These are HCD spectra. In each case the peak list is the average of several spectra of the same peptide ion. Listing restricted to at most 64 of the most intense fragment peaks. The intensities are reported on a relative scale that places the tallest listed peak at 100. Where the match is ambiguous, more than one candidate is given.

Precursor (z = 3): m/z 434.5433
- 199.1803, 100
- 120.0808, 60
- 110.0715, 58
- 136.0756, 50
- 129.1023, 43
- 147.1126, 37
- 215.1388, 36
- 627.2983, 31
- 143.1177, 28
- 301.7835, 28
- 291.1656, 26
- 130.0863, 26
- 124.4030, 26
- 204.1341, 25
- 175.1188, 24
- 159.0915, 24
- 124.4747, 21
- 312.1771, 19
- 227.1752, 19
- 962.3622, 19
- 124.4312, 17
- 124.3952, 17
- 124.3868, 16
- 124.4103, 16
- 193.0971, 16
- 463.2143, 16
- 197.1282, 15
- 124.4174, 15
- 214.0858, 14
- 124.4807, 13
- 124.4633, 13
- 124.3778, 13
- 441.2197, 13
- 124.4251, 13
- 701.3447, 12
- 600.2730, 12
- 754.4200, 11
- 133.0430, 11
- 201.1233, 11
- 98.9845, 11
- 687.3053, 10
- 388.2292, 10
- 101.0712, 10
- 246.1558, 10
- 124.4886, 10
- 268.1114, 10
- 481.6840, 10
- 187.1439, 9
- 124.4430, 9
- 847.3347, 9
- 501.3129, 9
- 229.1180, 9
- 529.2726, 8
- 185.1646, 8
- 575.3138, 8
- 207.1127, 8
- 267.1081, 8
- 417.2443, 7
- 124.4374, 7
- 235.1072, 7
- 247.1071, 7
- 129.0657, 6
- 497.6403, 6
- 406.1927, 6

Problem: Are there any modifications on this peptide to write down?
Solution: Yes. The peptide carries the following: carbamidomethylation on C5 and deamidation on N9.

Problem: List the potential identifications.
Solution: LIIDC(+57.02)SHGN(+0.98)SGK (0.99)

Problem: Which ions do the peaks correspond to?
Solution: y1 at 147.1126, y2 at 204.1341, y3 at 291.1656, y4 at 406.1927, y5 at 463.2143, y6 at 600.2730, y7 at 687.3053, y8 at 847.3347, y9 at 962.3622, y9^2 at 481.6840, b2 at 227.1752, y1-H2O at 129.1023, y1-NH3 at 130.0863, a2 at 199.1803, imm. H at 110.0715, imm. C(cam) at 133.0430